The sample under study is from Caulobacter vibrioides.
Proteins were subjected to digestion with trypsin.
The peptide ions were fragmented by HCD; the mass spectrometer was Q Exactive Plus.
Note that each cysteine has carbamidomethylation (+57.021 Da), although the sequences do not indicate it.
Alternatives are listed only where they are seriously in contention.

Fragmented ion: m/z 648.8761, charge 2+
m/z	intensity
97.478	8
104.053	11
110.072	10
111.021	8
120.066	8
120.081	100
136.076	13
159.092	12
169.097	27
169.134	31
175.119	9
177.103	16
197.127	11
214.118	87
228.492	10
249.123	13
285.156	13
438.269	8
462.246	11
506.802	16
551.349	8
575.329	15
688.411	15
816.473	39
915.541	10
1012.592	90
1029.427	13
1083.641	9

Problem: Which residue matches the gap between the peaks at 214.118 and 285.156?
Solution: Taking the difference yields 71.038, in agreement with alanine (A), residue mass 71.037.

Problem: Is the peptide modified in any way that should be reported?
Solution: No, none.

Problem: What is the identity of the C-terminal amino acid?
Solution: Arginine (R)

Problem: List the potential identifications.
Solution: VNAPVQLIWTR (confidence 99%)

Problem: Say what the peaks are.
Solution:
| m/z | ion |
|---|---|
| 175.119 | y1 |
| 462.246 | y3 |
| 575.329 | y4 |
| 688.411 | y5 |
| 816.473 | y6 |
| 915.541 | y7 |
| 1012.592 | y8 |
| 506.802 | y8^2 |
| 1083.641 | y9 |
| 214.118 | b2 |
| 285.156 | b3 |
| 169.097 | int. AP |
| 169.134 | int. PV-CO |
| 197.127 | int. PV |
| 438.269 | int. PVQL |
| 159.092 | immonium W |

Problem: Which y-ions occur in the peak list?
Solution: y1, y3, y4, y5, y6, y7, y8 and y9.

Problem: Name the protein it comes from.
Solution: Membrane-bound aldehyde dehydrogenase, large subunit (CCNA_02352, A0A0H3CA84), residues 418 to 428.

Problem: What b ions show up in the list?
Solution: b2 and b3.